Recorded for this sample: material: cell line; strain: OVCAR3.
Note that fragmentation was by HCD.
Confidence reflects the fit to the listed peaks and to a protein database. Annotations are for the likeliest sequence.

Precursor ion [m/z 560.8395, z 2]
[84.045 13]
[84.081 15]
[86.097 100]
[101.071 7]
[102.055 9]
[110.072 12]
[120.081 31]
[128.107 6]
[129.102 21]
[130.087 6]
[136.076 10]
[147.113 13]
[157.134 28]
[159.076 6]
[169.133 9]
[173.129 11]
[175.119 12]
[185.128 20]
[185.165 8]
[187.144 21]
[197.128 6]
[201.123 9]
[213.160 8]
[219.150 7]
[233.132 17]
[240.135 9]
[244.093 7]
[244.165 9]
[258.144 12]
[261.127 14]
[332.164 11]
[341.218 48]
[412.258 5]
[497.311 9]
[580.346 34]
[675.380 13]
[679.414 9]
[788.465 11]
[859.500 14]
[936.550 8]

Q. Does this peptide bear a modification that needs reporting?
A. No, nothing to report.

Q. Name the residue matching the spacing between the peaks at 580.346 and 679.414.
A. Delta = 99.068; match: valine (V) (residue mass 99.068).

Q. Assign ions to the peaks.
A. 84.081 Imm-K-NH3, 86.097 Imm-L/I, 129.102 y1-H2O, 130.087 y1-NH3, 147.113 y1, 157.134 a2, 159.076 AS internal, 169.133 VP-CO internal, 185.128 b2, 185.165 LV-CO internal, 197.128 VP internal, 213.160 LV internal, 240.135 PAA internal, 244.165 y2, 258.144 SGL internal, 341.218 y3, 412.258 y4, 580.346 y6, 679.414 y7, 859.500 b10-H2O, 936.550 y10

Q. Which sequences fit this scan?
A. LASGLVPAAPPK
Confidence in the match: confident
Other contenders: -